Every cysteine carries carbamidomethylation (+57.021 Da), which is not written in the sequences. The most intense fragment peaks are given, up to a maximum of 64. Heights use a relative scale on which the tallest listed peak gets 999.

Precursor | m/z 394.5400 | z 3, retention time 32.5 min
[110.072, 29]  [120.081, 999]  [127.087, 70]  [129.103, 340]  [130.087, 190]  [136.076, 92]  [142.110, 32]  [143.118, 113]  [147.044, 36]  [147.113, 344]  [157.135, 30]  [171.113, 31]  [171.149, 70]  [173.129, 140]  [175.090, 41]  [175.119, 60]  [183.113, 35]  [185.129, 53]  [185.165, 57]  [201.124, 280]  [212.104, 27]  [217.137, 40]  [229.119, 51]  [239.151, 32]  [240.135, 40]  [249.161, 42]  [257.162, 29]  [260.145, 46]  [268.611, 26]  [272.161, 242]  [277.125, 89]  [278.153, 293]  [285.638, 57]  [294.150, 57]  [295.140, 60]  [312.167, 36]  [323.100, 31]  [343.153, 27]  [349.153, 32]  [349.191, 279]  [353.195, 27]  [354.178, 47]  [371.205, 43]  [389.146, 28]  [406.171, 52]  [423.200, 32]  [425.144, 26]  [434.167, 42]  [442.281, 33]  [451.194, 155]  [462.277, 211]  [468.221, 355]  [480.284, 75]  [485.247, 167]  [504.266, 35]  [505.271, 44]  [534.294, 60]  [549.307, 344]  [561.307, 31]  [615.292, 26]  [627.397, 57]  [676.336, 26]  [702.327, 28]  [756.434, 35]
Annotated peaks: 120.081 [immonium F], 129.103 [y1-H2O], 130.087 [y1-NH3], 147.113 [y1], 157.135 [internal-LA-CO], 173.129 [internal-SL-CO], 183.113 [internal-SL-H2O], 185.129 [internal-LA], 201.124 [internal-SL], 239.151 [b2-H2O], 240.135 [b2-NH3], 257.162 [b2], 260.145 [y2-H2O], 272.161 [internal-SLA], 278.153 [y2], 349.153 [internal-NFS], 349.191 [y3], 353.195 [b3-H2O], 354.178 [b3-NH3], 371.205 [b3], 462.277 [y4], 468.221 [b4-NH3], 485.247 [b4], 549.307 [y5], 615.292 [b5-NH3], 702.327 [b6-NH3]
Match: KQNNFSLAMK with an M+1 precursor
Assignment confidence: 75%
Other candidates: KQNN[Deamidated]FSLAMK - 15%
Protein match: DNA-dependent protein kinase catalytic subunit (PRKDC, P78527); Measured neutral mass: 1180.598 Da (M+1 peak)

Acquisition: The sample analysed here came from Homo sapiens. The peptides come from proteins digested with trypsin. The peptide ions were fragmented by HCD.